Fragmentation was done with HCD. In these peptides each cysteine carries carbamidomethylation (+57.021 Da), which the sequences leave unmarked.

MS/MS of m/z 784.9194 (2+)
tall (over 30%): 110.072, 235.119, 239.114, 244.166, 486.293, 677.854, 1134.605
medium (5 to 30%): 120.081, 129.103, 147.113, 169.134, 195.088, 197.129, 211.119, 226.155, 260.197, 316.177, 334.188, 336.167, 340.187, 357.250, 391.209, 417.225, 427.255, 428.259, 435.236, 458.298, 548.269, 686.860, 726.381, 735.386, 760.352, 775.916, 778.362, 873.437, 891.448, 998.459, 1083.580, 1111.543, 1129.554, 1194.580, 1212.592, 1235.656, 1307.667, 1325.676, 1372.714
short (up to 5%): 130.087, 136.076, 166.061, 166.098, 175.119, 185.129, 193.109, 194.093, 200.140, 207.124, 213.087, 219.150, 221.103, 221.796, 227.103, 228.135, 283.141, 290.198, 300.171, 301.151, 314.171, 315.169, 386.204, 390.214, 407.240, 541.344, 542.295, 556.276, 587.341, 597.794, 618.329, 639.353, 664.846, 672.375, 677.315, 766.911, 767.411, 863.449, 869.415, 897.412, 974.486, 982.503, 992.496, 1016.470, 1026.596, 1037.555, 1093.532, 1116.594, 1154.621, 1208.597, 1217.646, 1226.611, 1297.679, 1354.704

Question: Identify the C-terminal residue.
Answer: Lysine, K.

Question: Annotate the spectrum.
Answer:
| m/z | ion |
|---|---|
| 147.113 | y1 |
| 244.166 | y2 |
| 357.250 | y3 |
| 458.298 | y4 |
| 587.341 | y5 |
| 1037.555 | y9 |
| 1134.605 | y10 |
| 1235.656 | y11 |
| 618.329 | y11++ |
| 1372.714 | y12 |
| 686.860 | y12++ |
| 735.386 | y13++ |
| 197.129 | b2 |
| 334.188 | b3 |
| 435.236 | b4 |
| 869.415 | b8 |
| 982.503 | b9 |
| 1111.543 | b10 |
| 556.276 | b10++ |
| 1212.592 | b11 |
| 1325.676 | b12 |
| 129.103 | y1-H2O |
| 130.087 | y1-NH3 |
| 226.155 | y2-H2O |
| 1116.594 | y10-H2O |
| 1217.646 | y11-H2O |
| 1354.704 | y12-H2O |
| 677.854 | y12-H2O++ |
| 726.381 | y13-H2O++ |
| 316.177 | b3-H2O |
| 417.225 | b4-H2O |
| 1093.532 | b10-H2O |
| 1194.580 | b11-H2O |
| 597.794 | b11-H2O++ |
| 1307.667 | b12-H2O |
| 169.134 | a2 |
| 407.240 | a4 |
| 1297.679 | a12 |
| 775.916 | p-H2O++ |
| 207.124 | int(PH-CO) |
| 211.119 | int(HT-CO) |
| 221.103 | int(HT-H2O) |
| 235.119 | int(PH) |
| 239.114 | int(HT) |
| 336.167 | int(PHT) |
| 548.269 | int(PSSYI) |
| 677.315 | int(PSSYIE) |
| 110.072 | imm. H |
| 136.076 | imm. Y |

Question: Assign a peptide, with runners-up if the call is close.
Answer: VPHTPSSYIETLPK (confidence 0.99)